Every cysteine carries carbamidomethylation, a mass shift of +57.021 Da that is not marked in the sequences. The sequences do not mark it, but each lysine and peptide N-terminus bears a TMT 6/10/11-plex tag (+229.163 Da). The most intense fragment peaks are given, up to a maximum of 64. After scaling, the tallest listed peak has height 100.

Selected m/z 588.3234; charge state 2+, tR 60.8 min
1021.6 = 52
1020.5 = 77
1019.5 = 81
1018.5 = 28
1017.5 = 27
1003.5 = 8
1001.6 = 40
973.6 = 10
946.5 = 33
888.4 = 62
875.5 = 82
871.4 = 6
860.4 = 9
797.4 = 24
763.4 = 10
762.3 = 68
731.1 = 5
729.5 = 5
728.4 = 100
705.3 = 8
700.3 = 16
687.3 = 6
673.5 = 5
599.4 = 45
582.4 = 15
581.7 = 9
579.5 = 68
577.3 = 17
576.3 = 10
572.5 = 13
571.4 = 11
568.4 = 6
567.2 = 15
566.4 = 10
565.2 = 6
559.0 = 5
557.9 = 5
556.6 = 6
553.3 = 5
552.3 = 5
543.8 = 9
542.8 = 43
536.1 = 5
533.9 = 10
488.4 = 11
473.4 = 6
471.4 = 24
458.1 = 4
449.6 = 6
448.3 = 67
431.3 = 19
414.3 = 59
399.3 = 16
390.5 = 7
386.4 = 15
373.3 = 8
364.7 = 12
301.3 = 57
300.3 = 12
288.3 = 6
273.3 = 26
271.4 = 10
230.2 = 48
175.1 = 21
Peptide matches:
#1 ALGQECLR (confidence 99%)
Modifications: only the fixed ones
Elemental formula: C46[13C]4H87N14[15N]O15S
Calculated mass: 1174.6331 Da
Share of listed intensity explained: 55%
Bond coverage: 7 of 7
Protein: Uncharacterized protein (PAPYR_5637, A0ABQ8UMV8)
Precursor neutral mass: 1174.632 Da
Stretches of unproven order: none
Peak assignments:
1021.6 = 52 [?]
1020.5 = 77 [?]
1019.5 = 81 [?]
1018.5 = 28 [?]
1017.5 = 27 [?]
1003.5 = 8 [?]
1001.6 = 40 [b7]
973.6 = 10 [?]
946.5 = 33 [?]
888.4 = 62 [b6]
875.5 = 82 [y7]
871.4 = 6 [b6-NH3]
860.4 = 9 [?]
797.4 = 24 [?]
763.4 = 10 [y6 isotope]
762.3 = 68 [y6]
731.1 = 5 [?]
729.5 = 5 [b5 isotope]
728.4 = 100 [b5]
705.3 = 8 [y5]
700.3 = 16 [?]
687.3 = 6 [y5-H2O]
673.5 = 5 [?]
599.4 = 45 [b4]
582.4 = 15 [b4-NH3]
581.7 = 9 [?]
579.5 = 68 [prec-H2O^2]
577.3 = 17 [y4]
576.3 = 10 [?]
572.5 = 13 [?]
571.4 = 11 [a4]
568.4 = 6 [?]
567.2 = 15 [?]
566.4 = 10 [?]
565.2 = 6 [?]
559.0 = 5 [?]
557.9 = 5 [?]
556.6 = 6 [?]
553.3 = 5 [?]
552.3 = 5 [?]
543.8 = 9 [?]
542.8 = 43 [?]
536.1 = 5 [?]
533.9 = 10 [?]
488.4 = 11 [?]
473.4 = 6 [?]
471.4 = 24 [b3]
458.1 = 4 [?]
449.6 = 6 [?]
448.3 = 67 [y3]
431.3 = 19 [y3-NH3]
414.3 = 59 [b2]
399.3 = 16 [?]
390.5 = 7 [?]
386.4 = 15 [a2]
373.3 = 8 [?]
364.7 = 12 [?]
301.3 = 57 [b1]
300.3 = 12 [?]
288.3 = 6 [y2]
273.3 = 26 [a1]
271.4 = 10 [?]
230.2 = 48 [?]
175.1 = 21 [y1]

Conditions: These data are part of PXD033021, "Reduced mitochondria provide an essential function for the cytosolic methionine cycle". This one is from Paratrimastix pyriformis. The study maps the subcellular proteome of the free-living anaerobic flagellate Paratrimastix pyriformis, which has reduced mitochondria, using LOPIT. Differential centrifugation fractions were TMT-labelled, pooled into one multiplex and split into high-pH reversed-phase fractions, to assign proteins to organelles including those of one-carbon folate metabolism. Conditions of this sample: material: cells; tmt channels: differential centrifugation subcellular fractions (LOPIT). Digestion protease: trypsin. Instrument = Orbitrap Fusion; fragmentation = CID. Expect fragment mass errors of up to 0.5 m/z.